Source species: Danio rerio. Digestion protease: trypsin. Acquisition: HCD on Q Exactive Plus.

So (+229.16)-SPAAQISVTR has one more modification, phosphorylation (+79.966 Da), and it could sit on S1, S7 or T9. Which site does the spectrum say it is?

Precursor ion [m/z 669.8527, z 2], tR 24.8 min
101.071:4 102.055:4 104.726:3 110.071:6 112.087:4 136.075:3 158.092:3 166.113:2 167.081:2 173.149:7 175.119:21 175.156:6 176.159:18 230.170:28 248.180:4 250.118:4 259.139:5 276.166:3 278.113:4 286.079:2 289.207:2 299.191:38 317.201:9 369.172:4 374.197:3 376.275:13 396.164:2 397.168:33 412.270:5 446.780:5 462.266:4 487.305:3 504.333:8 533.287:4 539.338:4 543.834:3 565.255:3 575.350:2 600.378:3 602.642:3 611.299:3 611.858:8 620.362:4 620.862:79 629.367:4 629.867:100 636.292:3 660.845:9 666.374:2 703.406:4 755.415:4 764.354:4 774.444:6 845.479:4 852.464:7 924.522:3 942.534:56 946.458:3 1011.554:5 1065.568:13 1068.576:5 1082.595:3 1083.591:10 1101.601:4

S1, not S7, is consistent with b1 at 397.168, y7 at 774.444 and y9 at 942.534. For b1 at 397.168, y7 at 774.444 and y9 at 942.534, S1 gives a match and placement on T9 gives none. The modified residue is S1: (+229.16)-S(+79.97)PAAQISVTR.

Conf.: 0.99
Explained peaks:
y1	175.119
y2	276.166
y4	462.266
y5	575.350
y6	703.406
y7	774.444
y8	845.479
y9	942.534
b1	397.168
b3	565.255
b4	636.292
b5	764.354
y1-NH3	158.092
y2-NH3	259.139
y9-H2O	924.522
b5-H3PO4	666.374
b7-H2O	946.458
a1	369.172
precursor-H3PO4++	620.862
precursor-H2O++	660.845
Imm-Q	101.071
Imm-R-NH3	112.087
whole tag	230.170